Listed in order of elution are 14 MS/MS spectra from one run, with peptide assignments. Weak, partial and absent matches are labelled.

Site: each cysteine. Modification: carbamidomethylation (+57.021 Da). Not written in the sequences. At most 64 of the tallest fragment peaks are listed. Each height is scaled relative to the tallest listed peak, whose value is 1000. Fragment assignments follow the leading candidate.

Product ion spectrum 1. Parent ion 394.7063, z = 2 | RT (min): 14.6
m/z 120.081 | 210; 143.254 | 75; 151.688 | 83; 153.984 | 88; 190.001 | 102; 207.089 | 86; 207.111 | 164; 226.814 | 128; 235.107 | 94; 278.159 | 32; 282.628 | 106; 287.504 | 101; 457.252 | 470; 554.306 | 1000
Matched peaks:
457.252 y4
554.306 y5 +P
235.107 b2 +FS
207.111 a2
120.081 F immonium
Peptide: FSPPQGR
Estimated confidence: strong, 85%
Mods: none | Mass error: +0.5 ppm

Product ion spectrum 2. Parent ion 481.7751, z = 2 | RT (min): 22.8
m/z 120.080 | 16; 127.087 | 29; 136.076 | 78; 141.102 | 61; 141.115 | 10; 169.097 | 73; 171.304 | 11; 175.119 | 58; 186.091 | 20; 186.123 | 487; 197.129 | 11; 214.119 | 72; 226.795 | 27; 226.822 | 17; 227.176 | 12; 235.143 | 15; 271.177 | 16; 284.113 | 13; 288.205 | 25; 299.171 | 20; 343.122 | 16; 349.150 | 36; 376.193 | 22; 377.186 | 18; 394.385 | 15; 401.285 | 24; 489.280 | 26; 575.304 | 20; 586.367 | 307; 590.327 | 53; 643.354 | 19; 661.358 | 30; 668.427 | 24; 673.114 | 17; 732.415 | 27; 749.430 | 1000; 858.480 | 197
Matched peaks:
175.119 y1 +R
288.205 y2 +L
401.285 y3 +I
586.367 y5 +GQ
749.430 y6 +Y
214.119 b2 +NV
377.186 b3 +Y
271.177 y2-NH3
186.123 a2
227.176 int(IL)
299.171 int(GQI)
349.150 int(YGQ)
136.076 Y immonium
Peptide: NVYGQILR
Estimated confidence: very strong, 98%
Mods: none | Mass error: +1.2 ppm

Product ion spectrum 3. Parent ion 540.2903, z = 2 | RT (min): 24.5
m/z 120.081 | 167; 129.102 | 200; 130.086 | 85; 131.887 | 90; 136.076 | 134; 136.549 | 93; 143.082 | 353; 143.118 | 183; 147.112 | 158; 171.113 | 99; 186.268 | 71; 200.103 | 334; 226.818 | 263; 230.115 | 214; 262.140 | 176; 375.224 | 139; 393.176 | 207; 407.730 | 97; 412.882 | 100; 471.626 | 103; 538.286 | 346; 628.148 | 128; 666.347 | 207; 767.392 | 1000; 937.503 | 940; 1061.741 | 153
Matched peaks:
147.112 y1 +K
262.140 y2 +D
375.224 y3 +L
538.286 y4 +Y
666.347 y5 +Q
767.392 y6 +T
937.503 y8 +GL
143.082 b2 +AA
200.103 b3 +G
129.102 y1-H2O
130.086 y1-NH3
143.118 int(GL-CO)
171.113 int(GL)
230.115 int(TQ)
393.176 int(TQY)
136.076 Y immonium
Peptide: AAGLTQYLDK
Estimated confidence: very strong, 99%
Mods: none | Mass error: +0.2 ppm

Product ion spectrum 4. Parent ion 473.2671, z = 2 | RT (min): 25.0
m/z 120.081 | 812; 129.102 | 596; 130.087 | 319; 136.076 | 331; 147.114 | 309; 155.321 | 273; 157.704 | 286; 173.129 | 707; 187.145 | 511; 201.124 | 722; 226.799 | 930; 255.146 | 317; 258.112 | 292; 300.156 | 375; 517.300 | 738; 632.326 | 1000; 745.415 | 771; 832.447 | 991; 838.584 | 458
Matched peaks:
147.114 y1 +K
517.300 y5
632.326 y6 +D
745.415 y7 +L
832.447 y8 +S
201.124 b2 +LS
129.102 y1-H2O
130.087 y1-NH3
173.129 a2
258.112 int(DAA)
300.156 int(LDA)
Peptide: LSLDAALDK
Estimated confidence: strong, 95%
Mods: none | Mass error: +1.9 ppm

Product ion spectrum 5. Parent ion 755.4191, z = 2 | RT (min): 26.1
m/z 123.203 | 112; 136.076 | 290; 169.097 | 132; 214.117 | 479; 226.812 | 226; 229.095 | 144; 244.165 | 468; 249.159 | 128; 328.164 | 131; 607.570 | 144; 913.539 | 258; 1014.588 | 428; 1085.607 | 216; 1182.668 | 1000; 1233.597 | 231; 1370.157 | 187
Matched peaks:
244.165 y2 +PK
913.539 y9
1014.588 y10 +T
1085.607 y11 +A
1182.668 y12 +P
214.117 b2 +VN
328.164 b3 +N
169.097 int(PA)
Peptide: VNNPATGEILGTVPK
Estimated confidence: strong, 90%
Mods: none | Mass error: +2.5 ppm

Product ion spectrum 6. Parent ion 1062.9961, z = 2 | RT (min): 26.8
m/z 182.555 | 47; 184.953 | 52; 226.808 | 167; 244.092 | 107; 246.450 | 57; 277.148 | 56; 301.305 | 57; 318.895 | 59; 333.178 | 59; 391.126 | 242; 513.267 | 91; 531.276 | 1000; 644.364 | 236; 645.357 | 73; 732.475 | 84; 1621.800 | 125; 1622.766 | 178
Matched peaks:
333.178 y3 +GEK
531.276 y5 +PT
644.364 y6 +I
1621.800 y16
244.092 b2 +NE
391.126 b3 +M[+15.9949]
513.267 y5-H2O
Peptide: NEM[+15.9949]LGGEEGGNTLYIPTGEK
Estimated confidence: strong, 90%
Mods: oxidation on M3 | Mass error: +4.5 ppm

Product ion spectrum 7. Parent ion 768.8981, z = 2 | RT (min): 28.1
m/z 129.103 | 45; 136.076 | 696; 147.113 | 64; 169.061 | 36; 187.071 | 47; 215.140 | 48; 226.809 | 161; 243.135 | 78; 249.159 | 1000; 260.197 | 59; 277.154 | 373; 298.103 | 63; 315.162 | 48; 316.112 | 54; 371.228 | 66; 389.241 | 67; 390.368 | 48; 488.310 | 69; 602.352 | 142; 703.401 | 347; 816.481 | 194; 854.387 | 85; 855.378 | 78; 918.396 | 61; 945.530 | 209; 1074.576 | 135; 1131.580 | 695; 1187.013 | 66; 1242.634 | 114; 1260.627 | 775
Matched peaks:
147.113 y1 +K
260.197 y2 +I
389.241 y3 +E
488.310 y4 +V
602.352 y5 +N
703.401 y6 +T
816.481 y7 +L
945.530 y8 +E
1074.576 y9 +E
1131.580 y10 +G
1260.627 y11 +E
277.154 b2 +YL
129.103 y1-H2O
371.228 y3-H2O
1242.634 y11-H2O
249.159 a2
169.061 int(EG-H2O)
187.071 int(EG)
215.140 int(LT)
243.135 int(LE)
298.103 int(EGE-H2O)
316.112 int(EGE)
136.076 Y immonium
Peptide: YLEGEELTNVEIK
Estimated confidence: very strong, 99%
Mods: none | Mass error: +6.3 ppm

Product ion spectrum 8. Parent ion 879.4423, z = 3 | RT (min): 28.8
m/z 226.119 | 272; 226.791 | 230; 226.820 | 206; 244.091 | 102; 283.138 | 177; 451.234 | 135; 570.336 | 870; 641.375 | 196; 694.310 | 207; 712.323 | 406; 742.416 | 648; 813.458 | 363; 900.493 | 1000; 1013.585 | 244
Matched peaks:
570.336 y5
641.375 y6 +A
742.416 y7 +T
813.458 y8 +A
900.493 y9 +S
1013.585 y10 +L
244.091 b2 +EN
712.323 b7
694.310 b7-H2O
226.119 int(PQ)
283.138 int(PQG)
Peptide: ENPQGSVPQAADSNLDLSATAPGQLR
Estimated confidence: strong, 90%
Mods: none | Mass error: +8.1 ppm

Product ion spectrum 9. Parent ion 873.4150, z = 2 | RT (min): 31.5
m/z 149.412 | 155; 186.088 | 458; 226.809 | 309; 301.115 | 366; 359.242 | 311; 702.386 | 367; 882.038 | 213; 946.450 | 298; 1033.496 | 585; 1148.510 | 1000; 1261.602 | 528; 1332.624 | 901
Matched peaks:
359.242 y3 +LAR
702.386 y6 +VED
946.450 y8 +ED
1033.496 y9 +S
1148.510 y10 +D
1261.602 y11 +L
1332.624 y12 +A
186.088 b2 +NA
301.115 b3 +D
Peptide: NADLALDSEDVEDLAR
Estimated confidence: very strong, 99%
Mods: none | Mass error: +2.2 ppm

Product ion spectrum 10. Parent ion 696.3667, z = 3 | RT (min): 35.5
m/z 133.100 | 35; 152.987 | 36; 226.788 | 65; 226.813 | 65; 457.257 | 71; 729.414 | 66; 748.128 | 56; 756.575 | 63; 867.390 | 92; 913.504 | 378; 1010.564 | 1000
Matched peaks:
729.414 y6
913.504 y8 +PS
457.257 y8++
1010.564 y9 +P
867.390 b8
Peptide: IADSM[+15.9949]GYIPLPPSVVEQVR
Estimated confidence: weak, 60%

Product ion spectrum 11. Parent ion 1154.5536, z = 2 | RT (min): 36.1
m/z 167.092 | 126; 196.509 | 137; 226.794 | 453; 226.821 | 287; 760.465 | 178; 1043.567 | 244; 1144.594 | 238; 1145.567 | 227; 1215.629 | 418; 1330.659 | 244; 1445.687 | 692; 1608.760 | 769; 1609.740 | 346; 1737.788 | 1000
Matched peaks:
1144.594 y11
1215.629 y12 +A
1330.659 y13 +D
1445.687 y14 +D
1608.760 y15 +Y
1737.788 y16 +E
Peptide: ALTDGIEYDDATDANIEAALAR
Estimated confidence: strong, 90%
Mods: none | Mass error: +2.6 ppm

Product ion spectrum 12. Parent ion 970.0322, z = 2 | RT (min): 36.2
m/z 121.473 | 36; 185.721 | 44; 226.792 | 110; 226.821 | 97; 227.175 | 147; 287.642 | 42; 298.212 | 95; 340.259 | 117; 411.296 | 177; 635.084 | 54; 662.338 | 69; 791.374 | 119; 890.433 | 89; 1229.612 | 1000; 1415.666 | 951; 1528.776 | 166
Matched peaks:
890.433 y8
1229.612 y11 +PEL
1415.666 y13 +GE
227.175 b2 +LL
340.259 b3 +L
411.296 b4 +A
298.212 int(LLA)
Peptide: LLLAIGEPELVETANNSR
Estimated confidence: strong, 90%
Mods: none | Mass error: +3.9 ppm

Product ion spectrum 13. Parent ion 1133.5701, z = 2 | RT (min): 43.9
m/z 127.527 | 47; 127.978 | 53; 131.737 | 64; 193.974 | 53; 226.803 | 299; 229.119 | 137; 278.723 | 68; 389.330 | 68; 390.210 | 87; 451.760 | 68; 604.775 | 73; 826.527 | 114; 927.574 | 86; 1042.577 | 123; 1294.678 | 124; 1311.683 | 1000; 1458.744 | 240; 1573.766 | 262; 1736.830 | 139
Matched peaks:
390.210 y4
826.527 y8
927.574 y9 +T
1042.577 y10 +D
1311.683 y13 +PGD
1458.744 y14 +F
1573.766 y15 +D
1736.830 y16 +Y
229.119 b2 +DL
1294.678 y13-NH3
Peptide: DLLSTYDFPGDDTPIIIGSAR
Estimated confidence: strong, 90%
Mods: none | Mass error: +4.0 ppm

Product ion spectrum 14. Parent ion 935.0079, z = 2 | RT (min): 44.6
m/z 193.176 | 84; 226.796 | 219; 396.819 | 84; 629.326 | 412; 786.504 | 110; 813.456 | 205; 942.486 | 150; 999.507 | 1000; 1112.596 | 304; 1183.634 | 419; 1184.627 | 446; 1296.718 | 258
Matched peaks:
629.326 y5
942.486 y8 +EAI
999.507 y9 +G
1112.596 y10 +L
1183.634 y11 +A
1296.718 y12 +L
1184.627 y11 isotope
Peptide: GSIDSLLALGEAIPLEDR
Estimated confidence: strong, 90%
Mods: none | Mass error: +6.5 ppm

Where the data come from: Digestion enzyme: trypsin. Measured on Orbitrap Exploris 240.